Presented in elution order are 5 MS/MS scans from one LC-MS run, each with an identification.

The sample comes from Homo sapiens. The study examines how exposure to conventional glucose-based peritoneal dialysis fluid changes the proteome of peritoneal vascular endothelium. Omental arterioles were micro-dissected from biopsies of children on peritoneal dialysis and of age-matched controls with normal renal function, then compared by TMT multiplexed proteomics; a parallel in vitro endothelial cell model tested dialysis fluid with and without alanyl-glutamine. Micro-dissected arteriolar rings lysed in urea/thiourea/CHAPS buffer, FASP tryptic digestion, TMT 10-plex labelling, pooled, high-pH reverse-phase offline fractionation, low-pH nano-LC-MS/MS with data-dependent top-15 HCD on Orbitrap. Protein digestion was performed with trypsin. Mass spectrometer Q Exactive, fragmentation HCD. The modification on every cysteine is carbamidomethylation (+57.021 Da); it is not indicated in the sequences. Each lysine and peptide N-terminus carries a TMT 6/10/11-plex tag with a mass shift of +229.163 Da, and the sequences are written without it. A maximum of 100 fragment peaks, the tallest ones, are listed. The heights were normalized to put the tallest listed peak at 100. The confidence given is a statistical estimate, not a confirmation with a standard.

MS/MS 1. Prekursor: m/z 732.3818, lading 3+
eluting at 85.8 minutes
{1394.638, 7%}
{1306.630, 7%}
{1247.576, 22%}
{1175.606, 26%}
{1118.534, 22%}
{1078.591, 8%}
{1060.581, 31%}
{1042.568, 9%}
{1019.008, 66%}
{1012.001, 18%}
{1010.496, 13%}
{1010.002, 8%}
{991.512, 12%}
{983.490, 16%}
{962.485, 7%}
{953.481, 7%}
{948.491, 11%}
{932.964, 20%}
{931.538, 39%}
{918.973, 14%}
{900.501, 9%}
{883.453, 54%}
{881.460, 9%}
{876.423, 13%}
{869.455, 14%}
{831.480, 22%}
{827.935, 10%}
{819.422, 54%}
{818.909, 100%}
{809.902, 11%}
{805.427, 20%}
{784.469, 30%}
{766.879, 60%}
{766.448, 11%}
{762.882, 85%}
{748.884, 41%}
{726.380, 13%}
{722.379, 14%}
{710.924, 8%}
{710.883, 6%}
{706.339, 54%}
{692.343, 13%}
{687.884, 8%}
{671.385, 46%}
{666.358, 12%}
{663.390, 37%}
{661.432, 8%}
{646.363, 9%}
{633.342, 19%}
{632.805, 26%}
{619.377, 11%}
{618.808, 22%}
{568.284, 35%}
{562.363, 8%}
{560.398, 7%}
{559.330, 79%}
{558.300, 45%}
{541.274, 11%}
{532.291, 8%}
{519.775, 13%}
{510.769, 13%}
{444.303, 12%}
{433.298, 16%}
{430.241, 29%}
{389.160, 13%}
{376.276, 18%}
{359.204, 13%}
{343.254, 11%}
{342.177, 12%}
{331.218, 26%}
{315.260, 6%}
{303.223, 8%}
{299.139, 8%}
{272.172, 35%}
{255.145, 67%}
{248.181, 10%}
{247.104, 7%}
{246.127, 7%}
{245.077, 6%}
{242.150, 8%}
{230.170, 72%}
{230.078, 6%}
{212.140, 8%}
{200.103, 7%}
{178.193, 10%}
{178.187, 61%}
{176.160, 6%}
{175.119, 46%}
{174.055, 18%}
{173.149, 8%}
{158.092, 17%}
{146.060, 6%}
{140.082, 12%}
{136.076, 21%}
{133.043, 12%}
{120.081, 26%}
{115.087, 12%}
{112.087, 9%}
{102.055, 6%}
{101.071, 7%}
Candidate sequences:
  TLDSW[+31.9898]RDEFLIQASPR [90%]
From protein: Ras-related protein Rab-7a (RAB7A, P51149)
Position in protein: 98-113
Annotation: 175.119 -> y(1), 272.172 -> y(2), 359.204 -> y(3), 430.241 -> y(4), 558.300 -> y(5), 671.385 -> y(6), 784.469 -> y(7), 931.538 -> y(8), 1060.581 -> y(9), 1175.606 -> y(10), 666.358 -> y(11) 2+, 818.909 -> y(13) 2+, 876.423 -> y(14) 2+, 932.964 -> y(15) 2+, 331.218 -> b(1), 444.303 -> b(2), 559.330 -> b(3), 646.363 -> b(4), 510.769 -> b(6) 2+, 568.284 -> b(7) 2+, 632.805 -> b(8) 2+, 706.339 -> b(9) 2+, 762.882 -> b(10) 2+, 819.422 -> b(11) 2+, 883.453 -> b(12) 2+, 918.973 -> b(13) 2+, 962.485 -> b(14) 2+, 158.092 -> y(1)-NH3, 255.145 -> y(2)-NH3, 342.177 -> y(3)-NH3, 541.274 -> y(5)-NH3, 1042.568 -> y(9)-H2O, 766.879 -> y(12)-NH3 2+, 809.902 -> y(13)-H2O 2+, 1118.534 -> b(7)-NH3, 1247.576 -> b(8)-NH3, 1394.638 -> b(9)-NH3, 953.481 -> b(14)-H2O 2+, 303.223 -> a(1), 726.380 -> precursor-H2O 3+, 200.103 -> internal QA, 242.150 -> internal IQ, 245.077 -> internal DE, 101.071 -> Imm-Q, 102.055 -> Imm-E, 112.087 -> Imm-R-NH3, 120.081 -> Imm-F, 230.170 -> intact tag

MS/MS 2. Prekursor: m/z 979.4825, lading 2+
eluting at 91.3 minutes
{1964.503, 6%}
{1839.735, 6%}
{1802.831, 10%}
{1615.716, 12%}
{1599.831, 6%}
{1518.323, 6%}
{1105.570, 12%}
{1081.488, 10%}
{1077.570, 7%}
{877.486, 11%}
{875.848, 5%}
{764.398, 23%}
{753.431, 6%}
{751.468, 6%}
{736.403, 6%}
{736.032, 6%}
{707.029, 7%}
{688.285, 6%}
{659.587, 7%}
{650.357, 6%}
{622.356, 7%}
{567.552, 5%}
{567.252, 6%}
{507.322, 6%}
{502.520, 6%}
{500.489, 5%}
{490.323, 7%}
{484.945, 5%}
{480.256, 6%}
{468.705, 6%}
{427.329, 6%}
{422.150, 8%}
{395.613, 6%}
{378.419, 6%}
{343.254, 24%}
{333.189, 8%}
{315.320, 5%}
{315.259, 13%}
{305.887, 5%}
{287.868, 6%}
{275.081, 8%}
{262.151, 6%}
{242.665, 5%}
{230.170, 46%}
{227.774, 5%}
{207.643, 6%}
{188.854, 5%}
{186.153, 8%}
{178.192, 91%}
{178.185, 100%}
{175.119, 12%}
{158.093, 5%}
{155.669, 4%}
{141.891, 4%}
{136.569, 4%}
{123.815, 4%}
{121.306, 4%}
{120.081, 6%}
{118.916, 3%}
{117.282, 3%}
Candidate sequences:
  LFCNINNVCNFASR [99%]
From protein: Collagen alpha-1(IV) chain (COL4A1, P02462)
Position in protein: 1503-1516
Annotation: 175.119 -> y(1), 262.151 -> y(2), 333.189 -> y(3), 480.256 -> y(4), 1081.488 -> y(9), 1615.716 -> y(13), 343.254 -> b(1), 490.323 -> b(2), 650.357 -> b(3), 764.398 -> b(4), 877.486 -> b(5), 1105.570 -> b(7), 158.093 -> y(1)-NH3, 315.259 -> a(1), 622.356 -> a(3), 736.403 -> a(4), 1077.570 -> a(7), 422.150 -> internal FCN, 120.081 -> Imm-F, 230.170 -> intact tag

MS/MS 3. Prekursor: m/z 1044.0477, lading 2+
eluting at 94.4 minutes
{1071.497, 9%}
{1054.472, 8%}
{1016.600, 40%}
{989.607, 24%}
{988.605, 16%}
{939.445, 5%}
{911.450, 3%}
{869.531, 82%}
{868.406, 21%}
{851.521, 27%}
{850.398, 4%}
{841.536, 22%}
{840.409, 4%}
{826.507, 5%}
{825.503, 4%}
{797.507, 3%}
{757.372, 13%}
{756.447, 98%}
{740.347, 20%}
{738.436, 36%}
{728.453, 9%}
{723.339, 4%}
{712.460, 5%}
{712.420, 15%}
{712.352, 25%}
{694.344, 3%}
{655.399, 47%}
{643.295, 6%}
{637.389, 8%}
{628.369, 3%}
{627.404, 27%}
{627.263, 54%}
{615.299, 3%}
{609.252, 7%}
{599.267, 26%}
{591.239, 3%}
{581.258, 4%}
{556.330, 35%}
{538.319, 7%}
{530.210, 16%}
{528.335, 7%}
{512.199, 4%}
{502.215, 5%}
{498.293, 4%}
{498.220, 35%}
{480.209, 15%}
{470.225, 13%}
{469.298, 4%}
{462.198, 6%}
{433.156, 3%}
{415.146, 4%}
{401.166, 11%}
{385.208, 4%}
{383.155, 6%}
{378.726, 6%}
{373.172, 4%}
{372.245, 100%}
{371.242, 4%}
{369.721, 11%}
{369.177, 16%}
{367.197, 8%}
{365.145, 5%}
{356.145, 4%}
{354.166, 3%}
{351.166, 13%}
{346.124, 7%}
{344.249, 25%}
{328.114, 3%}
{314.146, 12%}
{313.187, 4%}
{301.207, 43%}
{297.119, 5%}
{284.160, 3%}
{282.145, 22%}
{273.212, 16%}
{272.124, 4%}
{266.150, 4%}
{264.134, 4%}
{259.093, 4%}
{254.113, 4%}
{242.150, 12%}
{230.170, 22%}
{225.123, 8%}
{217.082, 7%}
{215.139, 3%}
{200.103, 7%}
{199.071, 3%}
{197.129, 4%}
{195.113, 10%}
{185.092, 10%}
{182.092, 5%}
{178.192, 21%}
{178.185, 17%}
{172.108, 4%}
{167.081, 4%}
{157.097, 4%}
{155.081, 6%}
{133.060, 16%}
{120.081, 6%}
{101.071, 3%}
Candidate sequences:
  AAPSVTLFPPSSEELQAN [99%]
Annotation: 133.060 -> y(1), 1071.497 -> y(10), 301.207 -> b(1), 372.245 -> b(2), 469.298 -> b(3), 556.330 -> b(4), 655.399 -> b(5), 756.447 -> b(6), 869.531 -> b(7), 1016.600 -> b(8), 314.146 -> y(3)-H2O, 1054.472 -> y(10)-NH3, 538.319 -> b(4)-H2O, 637.389 -> b(5)-H2O, 738.436 -> b(6)-H2O, 851.521 -> b(7)-H2O, 273.212 -> a(1), 344.249 -> a(2), 528.335 -> a(4), 627.404 -> a(5), 728.453 -> a(6), 841.536 -> a(7), 988.605 -> a(8), 157.097 -> internal PS-CO, 167.081 -> internal PS-H2O, 172.108 -> internal QA-CO, 185.092 -> internal PS, 195.113 -> internal PP, 197.129 -> internal TL-H2O, 199.071 -> internal SE-H2O, 200.103 -> internal QA, 215.139 -> internal TL, 217.082 -> internal SE, 242.150 -> internal LQ, 254.113 -> internal PSS-H2O, 259.093 -> internal EE, 264.134 -> internal PPS-H2O, 266.150 -> internal PSV-H2O, 272.124 -> internal PSS, 282.145 -> internal PPS, 284.160 -> internal PSV, 313.187 -> internal LQA, 328.114 -> internal SEE-H2O, 346.124 -> internal SEE, 369.177 -> internal PPSS, 385.208 -> internal PSVT, 401.166 -> internal PSSE, 433.156 -> internal SSEE, 498.220 -> internal PPSSE, 498.293 -> internal PSVTL, 530.210 -> internal PSSEE, 627.263 -> internal PPSSEE, 643.295 -> internal PSSEEL, 101.071 -> Imm-Q, 120.081 -> Imm-F, 230.170 -> intact tag

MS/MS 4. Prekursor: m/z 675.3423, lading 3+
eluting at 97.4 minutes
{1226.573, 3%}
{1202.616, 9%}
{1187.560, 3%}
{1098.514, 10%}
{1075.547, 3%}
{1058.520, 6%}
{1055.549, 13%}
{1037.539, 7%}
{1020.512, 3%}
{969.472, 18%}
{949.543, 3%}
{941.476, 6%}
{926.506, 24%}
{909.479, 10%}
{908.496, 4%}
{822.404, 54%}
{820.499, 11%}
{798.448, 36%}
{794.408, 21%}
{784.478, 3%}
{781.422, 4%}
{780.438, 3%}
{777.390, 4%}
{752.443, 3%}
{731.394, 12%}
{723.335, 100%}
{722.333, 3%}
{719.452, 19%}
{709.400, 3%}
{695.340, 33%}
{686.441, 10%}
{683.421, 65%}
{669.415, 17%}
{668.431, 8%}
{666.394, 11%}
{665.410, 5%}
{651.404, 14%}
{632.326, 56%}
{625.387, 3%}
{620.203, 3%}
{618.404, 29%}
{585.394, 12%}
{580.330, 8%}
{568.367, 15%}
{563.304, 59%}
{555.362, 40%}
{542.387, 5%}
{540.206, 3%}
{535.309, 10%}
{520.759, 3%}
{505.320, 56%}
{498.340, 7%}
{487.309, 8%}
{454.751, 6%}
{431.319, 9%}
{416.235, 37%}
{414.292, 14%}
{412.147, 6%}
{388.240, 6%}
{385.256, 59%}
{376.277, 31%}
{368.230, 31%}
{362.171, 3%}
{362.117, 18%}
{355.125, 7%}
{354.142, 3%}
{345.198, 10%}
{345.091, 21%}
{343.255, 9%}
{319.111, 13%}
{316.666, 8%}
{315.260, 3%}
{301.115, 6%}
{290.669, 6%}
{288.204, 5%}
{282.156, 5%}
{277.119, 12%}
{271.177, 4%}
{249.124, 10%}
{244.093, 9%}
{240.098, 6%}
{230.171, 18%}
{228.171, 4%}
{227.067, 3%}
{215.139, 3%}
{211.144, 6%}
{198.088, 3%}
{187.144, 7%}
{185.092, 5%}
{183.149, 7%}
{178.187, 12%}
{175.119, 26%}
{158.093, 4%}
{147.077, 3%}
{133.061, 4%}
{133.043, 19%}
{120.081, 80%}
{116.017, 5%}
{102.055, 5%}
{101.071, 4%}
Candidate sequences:
  DAFCVFEQN[+0.9840]QGLPLR [99%]
From protein: Amine oxidase [copper-containing] 3 (AOC3, Q16853)
Position in protein: 427-441
Annotation: 175.119 -> y(1), 288.204 -> y(2), 385.256 -> y(3), 498.340 -> y(4), 555.362 -> y(5), 683.421 -> y(6), 798.448 -> y(7), 926.506 -> y(8), 1055.549 -> y(9), 1202.616 -> y(10), 345.198 -> b(1), 416.235 -> b(2), 563.304 -> b(3), 723.335 -> b(4), 822.404 -> b(5), 969.472 -> b(6), 1098.514 -> b(7), 1226.573 -> b(8), 158.093 -> y(1)-NH3, 271.177 -> y(2)-NH3, 368.230 -> y(3)-NH3, 666.394 -> y(6)-NH3, 781.422 -> y(7)-NH3, 909.479 -> y(8)-NH3, 1037.539 -> y(9)-H2O, 388.240 -> a(2), 535.309 -> a(3), 695.340 -> a(4), 794.408 -> a(5), 941.476 -> a(6), 183.149 -> internal LP-CO, 211.144 -> internal LP, 244.093 -> internal QN[+0.9840], 249.124 -> internal FE-CO, 277.119 -> internal FE, 301.115 -> internal N[+0.9840]QG, 101.071 -> Imm-Q, 102.055 -> Imm-E, 120.081 -> Imm-F, 133.043 -> Imm-C(cam), 230.171 -> intact tag

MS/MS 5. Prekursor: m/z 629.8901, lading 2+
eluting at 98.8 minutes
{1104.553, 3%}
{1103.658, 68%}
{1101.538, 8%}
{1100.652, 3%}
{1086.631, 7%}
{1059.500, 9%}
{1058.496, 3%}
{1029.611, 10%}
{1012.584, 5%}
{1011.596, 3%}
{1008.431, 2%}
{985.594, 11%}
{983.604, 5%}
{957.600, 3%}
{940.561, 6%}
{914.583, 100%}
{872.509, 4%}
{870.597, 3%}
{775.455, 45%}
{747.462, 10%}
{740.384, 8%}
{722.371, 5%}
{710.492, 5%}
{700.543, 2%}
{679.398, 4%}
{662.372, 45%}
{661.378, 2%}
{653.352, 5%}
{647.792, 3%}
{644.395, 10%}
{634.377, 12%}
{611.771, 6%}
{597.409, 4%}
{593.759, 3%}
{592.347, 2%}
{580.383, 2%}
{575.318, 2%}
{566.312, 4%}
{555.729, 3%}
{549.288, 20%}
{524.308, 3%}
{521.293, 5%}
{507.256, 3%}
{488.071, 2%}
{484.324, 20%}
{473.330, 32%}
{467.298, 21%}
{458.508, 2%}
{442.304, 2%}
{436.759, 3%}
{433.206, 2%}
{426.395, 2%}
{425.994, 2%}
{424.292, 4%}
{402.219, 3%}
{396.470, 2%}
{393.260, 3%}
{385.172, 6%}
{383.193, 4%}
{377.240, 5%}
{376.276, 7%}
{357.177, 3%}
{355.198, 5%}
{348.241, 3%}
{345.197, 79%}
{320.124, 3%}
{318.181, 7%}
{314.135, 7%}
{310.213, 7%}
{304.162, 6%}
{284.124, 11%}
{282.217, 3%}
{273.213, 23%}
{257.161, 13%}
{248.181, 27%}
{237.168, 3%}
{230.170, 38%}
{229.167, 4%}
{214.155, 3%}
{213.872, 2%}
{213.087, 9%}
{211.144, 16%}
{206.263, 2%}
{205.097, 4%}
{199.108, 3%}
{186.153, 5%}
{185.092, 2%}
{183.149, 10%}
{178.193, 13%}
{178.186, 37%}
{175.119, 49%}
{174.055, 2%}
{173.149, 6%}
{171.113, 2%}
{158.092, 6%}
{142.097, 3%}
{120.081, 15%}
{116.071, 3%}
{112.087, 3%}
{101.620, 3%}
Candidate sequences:
  N[+0.9840]GFLLPLVR [99%]
From protein: Eosinophil peroxidase (EPX, P11678)
Position in protein: 192-200
Annotation: 175.119 -> y(1), 484.324 -> y(4), 597.409 -> y(5), 710.492 -> y(6), 914.583 -> y(8), 345.197 -> b(1), 402.219 -> b(2), 549.288 -> b(3), 662.372 -> b(4), 775.455 -> b(5), 872.509 -> b(6), 985.594 -> b(7), 158.092 -> y(1)-NH3, 257.161 -> y(2)-NH3, 467.298 -> y(4)-NH3, 580.383 -> y(5)-NH3, 521.293 -> a(3), 634.377 -> a(4), 747.462 -> a(5), 957.600 -> a(7), 183.149 -> internal LP-CO, 205.097 -> internal GF, 211.144 -> internal LP, 310.213 -> internal PLV, 318.181 -> internal GFL, 112.087 -> Imm-R-NH3, 120.081 -> Imm-F, 230.170 -> intact tag